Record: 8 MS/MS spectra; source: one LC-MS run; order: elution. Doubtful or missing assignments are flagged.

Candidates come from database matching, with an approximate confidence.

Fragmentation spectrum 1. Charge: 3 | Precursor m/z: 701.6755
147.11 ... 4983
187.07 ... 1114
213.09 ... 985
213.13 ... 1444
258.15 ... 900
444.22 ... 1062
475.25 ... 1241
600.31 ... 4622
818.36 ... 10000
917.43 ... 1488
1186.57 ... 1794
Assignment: TRADGTTDVPDVERDAAGEK - probable
Molecular formula: C84H139N27O36
Calculated monoisotopic mass: 2101.9876 Da
Mass error: +8.1 ppm
Intensity explained: 76%
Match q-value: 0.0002
Measured neutral mass: 2102.005 Da
Fragment matches:
147.11 ... 4983 <y1>
187.07 ... 1114 <int. AD>
213.09 ... 985 <int. PD>
213.13 ... 1444 <?>
258.15 ... 900 <?>
444.22 ... 1062 <b4>
475.25 ... 1241 <y5>
600.31 ... 4622 <?>
818.36 ... 10000 <b8>
917.43 ... 1488 <b9>
1186.57 ... 1794 <y11>

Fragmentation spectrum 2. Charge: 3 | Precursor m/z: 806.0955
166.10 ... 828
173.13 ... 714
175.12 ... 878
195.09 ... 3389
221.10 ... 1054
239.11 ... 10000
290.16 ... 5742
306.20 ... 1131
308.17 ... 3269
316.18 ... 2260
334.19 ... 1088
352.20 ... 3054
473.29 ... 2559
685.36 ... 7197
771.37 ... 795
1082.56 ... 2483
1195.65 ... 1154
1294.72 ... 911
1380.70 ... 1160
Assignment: HTIPPYNEAVVLGPKDPDGVAAR - probable
Molecular formula: C108H170N30O33
Calculated monoisotopic mass: 2415.2547 Da
Mass error: +4.1 ppm
Intensity explained: 61%
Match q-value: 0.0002
Measured neutral mass: 2415.265 Da
Fragment matches:
166.10 ... 828 <?>
173.13 ... 714 <?>
175.12 ... 878 <y1>
195.09 ... 3389 <?>
221.10 ... 1054 <b2-H2O>
239.11 ... 10000 <b2>
290.16 ... 5742 <?>
306.20 ... 1131 <?>
308.17 ... 3269 <?>
316.18 ... 2260 <?>
334.19 ... 1088 <b3-H2O>
352.20 ... 3054 <b3>
473.29 ... 2559 <y5>
685.36 ... 7197 <y7>
771.37 ... 795 <?>
1082.56 ... 2483 <y11>
1195.65 ... 1154 <y12>
1294.72 ... 911 <y13>
1380.70 ... 1160 <?>

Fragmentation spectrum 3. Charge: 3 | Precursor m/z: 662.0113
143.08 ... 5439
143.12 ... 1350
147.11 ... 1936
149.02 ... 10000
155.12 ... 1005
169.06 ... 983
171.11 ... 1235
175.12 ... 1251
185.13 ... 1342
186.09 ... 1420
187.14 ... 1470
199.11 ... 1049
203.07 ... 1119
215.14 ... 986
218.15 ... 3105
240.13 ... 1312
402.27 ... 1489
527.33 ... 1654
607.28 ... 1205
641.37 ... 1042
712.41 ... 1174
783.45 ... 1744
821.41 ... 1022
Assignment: SDAGTATVQGVDVAANPVGVR - probable
Molecular formula: C82H138N26O31
Calculated monoisotopic mass: 1983.0021 Da
Mass error: +5.0 ppm
Intensity explained: 18%
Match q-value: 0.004
Measured neutral mass: 1983.012 Da
Fragment matches:
143.08 ... 5439 <?>
143.12 ... 1350 <?>
147.11 ... 1936 <?>
149.02 ... 10000 <?>
155.12 ... 1005 <?>
169.06 ... 983 <?>
171.11 ... 1235 <?>
175.12 ... 1251 <y1>
185.13 ... 1342 <?>
186.09 ... 1420 <?>
187.14 ... 1470 <?>
199.11 ... 1049 <?>
203.07 ... 1119 <b2>
215.14 ... 986 <?>
218.15 ... 3105 <?>
240.13 ... 1312 <?>
402.27 ... 1489 <?>
527.33 ... 1654 <y5>
607.28 ... 1205 <?>
641.37 ... 1042 <y6>
712.41 ... 1174 <y7>
783.45 ... 1744 <y8>
821.41 ... 1022 <?>

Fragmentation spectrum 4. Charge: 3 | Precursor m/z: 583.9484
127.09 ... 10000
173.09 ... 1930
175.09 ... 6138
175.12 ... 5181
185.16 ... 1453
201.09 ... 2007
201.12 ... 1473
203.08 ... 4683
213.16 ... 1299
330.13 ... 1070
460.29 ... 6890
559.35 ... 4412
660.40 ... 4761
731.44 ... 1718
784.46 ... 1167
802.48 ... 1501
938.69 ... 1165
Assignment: AMAEESEEAAATVTALR - probable
Molecular formula: C71H120N20O29S
Calculated monoisotopic mass: 1748.8251 Da
Mass error: -1.0 ppm
Intensity explained: 76%
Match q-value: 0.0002
Measured neutral mass: 1748.823 Da
Fragment matches:
127.09 ... 10000 <?>
173.09 ... 1930 <int. AT>
175.09 ... 6138 <a2>
175.12 ... 5181 <y1>
185.16 ... 1453 <?>
201.09 ... 2007 <int. AE>
201.12 ... 1473 <int. TV>
203.08 ... 4683 <b2>
213.16 ... 1299 <?>
330.13 ... 1070 <int. AEE>
460.29 ... 6890 <y4>
559.35 ... 4412 <y5>
660.40 ... 4761 <y6>
731.44 ... 1718 <y7>
784.46 ... 1167 <y8-H2O>
802.48 ... 1501 <y8>
938.69 ... 1165 <?>

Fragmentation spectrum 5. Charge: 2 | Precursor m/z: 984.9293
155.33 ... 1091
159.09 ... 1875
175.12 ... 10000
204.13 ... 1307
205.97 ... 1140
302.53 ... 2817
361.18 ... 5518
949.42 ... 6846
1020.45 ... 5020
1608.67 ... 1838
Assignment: YDGDGRLQDWWTDADR - uncertain
Measured neutral mass: 1967.844 Da
Fragment matches:
155.33 ... 1091 <?>
159.09 ... 1875 <imm. W>
175.12 ... 10000 <y1>
204.13 ... 1307 <?>
205.97 ... 1140 <?>
302.53 ... 2817 <?>
361.18 ... 5518 <y3>
949.42 ... 6846 <y7>
1020.45 ... 5020 <b9>
1608.67 ... 1838 <b13>

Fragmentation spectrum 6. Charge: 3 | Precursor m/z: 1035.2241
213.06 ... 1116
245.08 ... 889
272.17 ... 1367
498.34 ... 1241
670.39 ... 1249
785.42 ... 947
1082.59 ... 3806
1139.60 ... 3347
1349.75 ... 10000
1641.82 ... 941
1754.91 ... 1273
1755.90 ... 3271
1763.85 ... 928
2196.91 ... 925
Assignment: KATELGPSSLGSVIDEGLPLGPTVDGDLLPR - probable
Molecular formula: C136H227N35O47
Calculated monoisotopic mass: 3102.6449 Da
Mass error: +1.8 ppm
Intensity explained: 80%
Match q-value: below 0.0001
Measured neutral mass: 3102.650 Da
Fragment matches:
213.06 ... 1116 <?>
245.08 ... 889 <int. DE>
272.17 ... 1367 <y2>
498.34 ... 1241 <y4>
670.39 ... 1249 <y6>
785.42 ... 947 <y7>
1082.59 ... 3806 <y10>
1139.60 ... 3347 <y11>
1349.75 ... 10000 <y13>
1641.82 ... 941 <b17>
1754.91 ... 1273 <b18>
1755.90 ... 3271 <?>
1763.85 ... 928 <?>
2196.91 ... 925 <?>

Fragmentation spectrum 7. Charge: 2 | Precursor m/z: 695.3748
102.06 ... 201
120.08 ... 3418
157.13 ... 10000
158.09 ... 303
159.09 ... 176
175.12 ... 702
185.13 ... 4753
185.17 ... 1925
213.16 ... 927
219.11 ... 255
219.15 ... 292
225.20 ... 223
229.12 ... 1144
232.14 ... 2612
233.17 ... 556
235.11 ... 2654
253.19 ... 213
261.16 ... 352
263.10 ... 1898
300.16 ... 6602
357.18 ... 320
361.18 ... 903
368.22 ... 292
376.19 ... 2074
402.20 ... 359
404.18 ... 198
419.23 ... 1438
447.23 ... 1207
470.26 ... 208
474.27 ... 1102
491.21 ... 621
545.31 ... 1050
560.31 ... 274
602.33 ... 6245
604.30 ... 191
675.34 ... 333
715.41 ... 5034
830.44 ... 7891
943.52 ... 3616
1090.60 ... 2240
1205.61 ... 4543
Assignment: AIDFLDLGALEGR - secure
Molecular formula: C62H100N16O20
Calculated monoisotopic mass: 1388.7300 Da
Mass error: +3.6 ppm
Intensity explained: 93%
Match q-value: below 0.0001
Measured neutral mass: 1388.735 Da
Fragment matches:
102.06 ... 201 <imm. E>
120.08 ... 3418 <imm. F>
157.13 ... 10000 <a2>
158.09 ... 303 <y1-NH3>
159.09 ... 176 <?>
175.12 ... 702 <y1>
185.13 ... 4753 <b2>
185.17 ... 1925 <?>
213.16 ... 927 <?>
219.11 ... 255 <?>
219.15 ... 292 <?>
225.20 ... 223 <?>
229.12 ... 1144 <int. ID>
232.14 ... 2612 <y2>
233.17 ... 556 <int. FL-CO>
235.11 ... 2654 <int. DF-CO>
253.19 ... 213 <?>
261.16 ... 352 <int. FL>
263.10 ... 1898 <int. DF>
300.16 ... 6602 <b3>
357.18 ... 320 <int. DLGA>
361.18 ... 903 <y3>
368.22 ... 292 <?>
376.19 ... 2074 <int. IDF>
402.20 ... 359 <?>
404.18 ... 198 <?>
419.23 ... 1438 <a4>
447.23 ... 1207 <b4>
470.26 ... 208 <?>
474.27 ... 1102 <y4>
491.21 ... 621 <int. DFLD>
545.31 ... 1050 <y5>
560.31 ... 274 <b5>
602.33 ... 6245 <y6>
604.30 ... 191 <?>
675.34 ... 333 <b6>
715.41 ... 5034 <y7>
830.44 ... 7891 <y8>
943.52 ... 3616 <y9>
1090.60 ... 2240 <y10>
1205.61 ... 4543 <y11>

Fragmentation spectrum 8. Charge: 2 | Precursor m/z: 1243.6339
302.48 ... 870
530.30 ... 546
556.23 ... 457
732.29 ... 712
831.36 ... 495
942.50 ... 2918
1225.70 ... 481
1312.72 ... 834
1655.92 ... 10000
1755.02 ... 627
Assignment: AGEDEVMVPFVSAIVPTVDVQAGR - probable
Molecular formula: C109H176N28O36S
Calculated monoisotopic mass: 2485.2523 Da
Mass error: +0.4 ppm
Intensity explained: 89%
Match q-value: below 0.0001
Measured neutral mass: 2485.253 Da
Fragment matches:
302.48 ... 870 <?>
530.30 ... 546 <y5>
556.23 ... 457 <?>
732.29 ... 712 <b7>
831.36 ... 495 <b8>
942.50 ... 2918 <y9>
1225.70 ... 481 <y12>
1312.72 ... 834 <y13>
1655.92 ... 10000 <y16>
1755.02 ... 627 <?>

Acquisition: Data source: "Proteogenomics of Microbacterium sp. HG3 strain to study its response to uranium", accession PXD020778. Source species: Microbacterium sp. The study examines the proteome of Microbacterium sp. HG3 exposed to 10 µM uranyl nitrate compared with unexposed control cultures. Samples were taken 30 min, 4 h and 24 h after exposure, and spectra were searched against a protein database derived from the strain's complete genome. Experimental condition: strain: HG3. Digestion of the proteins employed trypsin. Acquired on Q Exactive HF.